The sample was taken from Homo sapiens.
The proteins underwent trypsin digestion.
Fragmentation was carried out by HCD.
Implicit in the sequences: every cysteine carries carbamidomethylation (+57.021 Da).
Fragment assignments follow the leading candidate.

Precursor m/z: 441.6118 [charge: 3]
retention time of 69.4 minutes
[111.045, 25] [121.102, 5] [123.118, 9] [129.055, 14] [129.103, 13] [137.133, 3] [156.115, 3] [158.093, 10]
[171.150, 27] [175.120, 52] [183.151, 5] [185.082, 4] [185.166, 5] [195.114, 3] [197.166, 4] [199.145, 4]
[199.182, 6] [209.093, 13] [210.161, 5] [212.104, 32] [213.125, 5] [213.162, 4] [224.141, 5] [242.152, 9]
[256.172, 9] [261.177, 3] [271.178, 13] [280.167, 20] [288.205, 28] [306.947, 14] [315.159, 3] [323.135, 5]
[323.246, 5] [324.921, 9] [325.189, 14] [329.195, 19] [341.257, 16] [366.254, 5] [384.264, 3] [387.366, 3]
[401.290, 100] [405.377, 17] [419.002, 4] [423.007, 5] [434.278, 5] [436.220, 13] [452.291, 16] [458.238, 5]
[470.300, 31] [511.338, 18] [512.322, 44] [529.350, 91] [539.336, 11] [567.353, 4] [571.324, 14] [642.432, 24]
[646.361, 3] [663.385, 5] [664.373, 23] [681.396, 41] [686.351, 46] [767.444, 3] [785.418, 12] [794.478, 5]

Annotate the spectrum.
{"401.29": "y3+", "529.35": "y4+", "175.12": "y1+", "512.32": "y4-NH3+", "681.40": "b6+", "212.10": "int. PN", "470.30": "b4+", "288.21": "y2+", "642.43": "y5+", "664.37": "b6-NH3+", "511.34": "y4-H2O+", "452.29": "b4-H2O+", "341.26": "b3+", "325.19": "int. PNI", "271.18": "y2-NH3+", "158.09": "y1-NH3+", "242.15": "int. IQ", "663.39": "b6-H2O+", "323.25": "b3-H2O+", "210.16": "b2-H2O+", "794.48": "b7+", "185.17": "int. VL-CO", "213.16": "int. VL", "567.35": "b5+", "384.26": "y3-NH3+"}

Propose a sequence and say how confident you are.
KVLEPNIQLIR - very strong

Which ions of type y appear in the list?
y1, y2, y3, y4 and y5.

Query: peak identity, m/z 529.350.
You are looking at y4+ at m/z 529.350, which corresponds to the last 4 residues (QLIR), charge 1+.

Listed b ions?
b3, b4, b5, b6 and b7.

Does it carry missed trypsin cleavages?
Total missed: 1 (after K1).